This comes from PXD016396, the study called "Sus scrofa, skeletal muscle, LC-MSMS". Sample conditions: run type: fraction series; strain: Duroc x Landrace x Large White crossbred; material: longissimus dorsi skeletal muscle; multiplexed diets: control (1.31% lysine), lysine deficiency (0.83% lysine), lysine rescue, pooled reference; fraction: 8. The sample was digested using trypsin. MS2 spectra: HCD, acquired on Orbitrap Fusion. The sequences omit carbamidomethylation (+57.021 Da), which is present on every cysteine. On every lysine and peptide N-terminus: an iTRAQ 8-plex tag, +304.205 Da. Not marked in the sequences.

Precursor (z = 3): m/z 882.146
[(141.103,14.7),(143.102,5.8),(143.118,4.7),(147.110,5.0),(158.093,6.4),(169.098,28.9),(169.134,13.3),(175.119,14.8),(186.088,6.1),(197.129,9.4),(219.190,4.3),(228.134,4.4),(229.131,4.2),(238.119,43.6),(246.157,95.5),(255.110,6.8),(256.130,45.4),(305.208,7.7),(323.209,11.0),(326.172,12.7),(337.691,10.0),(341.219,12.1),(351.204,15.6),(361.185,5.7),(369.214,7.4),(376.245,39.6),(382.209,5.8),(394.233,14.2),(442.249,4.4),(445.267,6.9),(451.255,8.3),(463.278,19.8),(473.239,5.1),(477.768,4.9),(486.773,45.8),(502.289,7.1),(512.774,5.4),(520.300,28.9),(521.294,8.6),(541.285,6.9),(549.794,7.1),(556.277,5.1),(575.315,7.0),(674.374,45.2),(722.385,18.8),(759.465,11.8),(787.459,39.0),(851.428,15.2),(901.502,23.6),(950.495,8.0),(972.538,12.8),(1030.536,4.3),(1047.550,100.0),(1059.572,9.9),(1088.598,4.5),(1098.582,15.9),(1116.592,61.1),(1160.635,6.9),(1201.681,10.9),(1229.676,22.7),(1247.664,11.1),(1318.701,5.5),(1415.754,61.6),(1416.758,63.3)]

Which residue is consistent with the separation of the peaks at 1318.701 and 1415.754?
The step is 97.053; proline (P) has residue mass 97.053 and matches it.

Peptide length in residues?
Length: 24 residues.

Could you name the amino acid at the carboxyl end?
R = arginine.

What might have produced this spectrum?
ASGPGLNASGIPASLPVEFTIDAR
Probability correct: 99%

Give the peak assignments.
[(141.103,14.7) [int(PA-CO)],(143.102,5.8) [?],(143.118,4.7) [?],(147.110,5.0) [?],(158.093,6.4) [y1-NH3],(169.098,28.9) [int(PA)],(169.134,13.3) [int(PV-CO)],(175.119,14.8) [y1],(186.088,6.1) [int(NA)],(197.129,9.4) [int(PV)],(219.190,4.3) [?],(228.134,4.4) [int(LN)],(229.131,4.2) [y2-NH3],(238.119,43.6) [int(PAS-H2O)],(246.157,95.5) [y2],(255.110,6.8) [?],(256.130,45.4) [int(PAS)],(305.208,7.7) [?],(323.209,11.0) [?],(326.172,12.7) [int(PVE)],(337.691,10.0) [?],(341.219,12.1) [?],(351.204,15.6) [?],(361.185,5.7) [y3],(369.214,7.4) [int(IPAS)],(376.245,39.6) [b1],(382.209,5.8) [int(PGLN)],(394.233,14.2) [?],(442.249,4.4) [?],(445.267,6.9) [b2-H2O],(451.255,8.3) [?],(463.278,19.8) [b2],(473.239,5.1) [int(PVEF)],(477.768,4.9) [?],(486.773,45.8) [?],(502.289,7.1) [b3-H2O],(512.774,5.4) [?],(520.300,28.9) [b3],(521.294,8.6) [?],(541.285,6.9) [?],(549.794,7.1) [?],(556.277,5.1) [?],(575.315,7.0) [y5],(674.374,45.2) [b5],(722.385,18.8) [y6],(759.465,11.8) [a6],(787.459,39.0) [b6],(851.428,15.2) [y7],(901.502,23.6) [b7],(950.495,8.0) [y8],(972.538,12.8) [b8],(1030.536,4.3) [y9-NH3],(1047.550,100.0) [y9],(1059.572,9.9) [b9],(1088.598,4.5) [a10],(1098.582,15.9) [b10-H2O],(1116.592,61.1) [b10],(1160.635,6.9) [y10],(1201.681,10.9) [a11],(1229.676,22.7) [b11],(1247.664,11.1) [y11],(1318.701,5.5) [y12],(1415.754,61.6) [y13],(1416.758,63.3) [y13 13C]]

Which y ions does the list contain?
y1, y2, y3, y5, y6, y7, y8, y9, y10, y11, y12 and y13.